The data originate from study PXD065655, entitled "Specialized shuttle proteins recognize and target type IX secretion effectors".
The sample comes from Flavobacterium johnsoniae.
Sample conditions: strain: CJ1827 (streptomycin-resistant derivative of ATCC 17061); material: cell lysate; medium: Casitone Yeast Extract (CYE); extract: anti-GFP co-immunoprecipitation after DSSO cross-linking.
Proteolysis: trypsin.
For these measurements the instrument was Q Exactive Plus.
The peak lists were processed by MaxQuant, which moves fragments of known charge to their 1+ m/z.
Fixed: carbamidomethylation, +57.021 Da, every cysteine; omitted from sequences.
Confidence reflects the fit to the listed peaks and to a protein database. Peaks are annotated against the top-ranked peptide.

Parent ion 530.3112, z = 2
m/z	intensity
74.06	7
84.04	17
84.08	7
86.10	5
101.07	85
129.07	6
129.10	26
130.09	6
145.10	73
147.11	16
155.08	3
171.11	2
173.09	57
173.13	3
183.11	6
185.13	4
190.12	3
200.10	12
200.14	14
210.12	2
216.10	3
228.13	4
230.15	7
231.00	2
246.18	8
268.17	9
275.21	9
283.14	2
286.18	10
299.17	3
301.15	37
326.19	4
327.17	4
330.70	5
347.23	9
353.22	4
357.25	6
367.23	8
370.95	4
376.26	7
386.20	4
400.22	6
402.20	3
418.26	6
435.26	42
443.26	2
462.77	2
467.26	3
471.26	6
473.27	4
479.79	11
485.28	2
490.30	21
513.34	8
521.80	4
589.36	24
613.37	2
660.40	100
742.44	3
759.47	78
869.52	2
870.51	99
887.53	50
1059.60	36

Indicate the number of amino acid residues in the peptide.
A total of 10 residues.

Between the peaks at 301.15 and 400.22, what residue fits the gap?
That is a gap of 99.07, so it matches valine (V) (residue mass 99.07).

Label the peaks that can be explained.
m/z 147.11: y1+ +K
m/z 275.21: y2+ +K
m/z 376.26: y3+ +T
m/z 490.30: y4+ +N
m/z 589.36: y5+ +V
m/z 660.40: y6+ +A
m/z 330.70: y6++
m/z 759.47: y7+ +V
m/z 887.53: y8+ +Q
m/z 479.79: y9++ +A
m/z 173.09: b2+ +TA
m/z 301.15: b3+ +Q
m/z 400.22: b4+ +V
m/z 471.26: b5+ +A
m/z 129.10: y1-H2O+
m/z 130.09: y1-NH3+
m/z 473.27: y4-NH3+
m/z 742.44: y7-NH3+
m/z 869.52: y8-H2O+
m/z 870.51: y8-NH3+
m/z 435.26: y8-H2O++
m/z 155.08: b2-H2O+
m/z 283.14: b3-H2O+
m/z 74.06: a1+
m/z 145.10: a2+
m/z 443.26: a5+
m/z 521.80: prec-NH3++
m/z 171.11: internal-VA
m/z 200.10: internal-AQ
m/z 200.14: internal-QV-CO
m/z 216.10: internal-NT
m/z 228.13: internal-QV
m/z 230.15: internal-TK
m/z 299.17: internal-AQV
m/z 386.20: internal-AVNT
m/z 84.04: imm. Q-NH3
m/z 84.08: imm. K-NH3
m/z 101.07: imm. Q

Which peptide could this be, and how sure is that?
- TAQVAVNTKK, confident

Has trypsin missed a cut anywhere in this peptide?
Missed after K9; count 1.

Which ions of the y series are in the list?
y1, y2, y3, y4, y5, y6, y7, y8 and y9.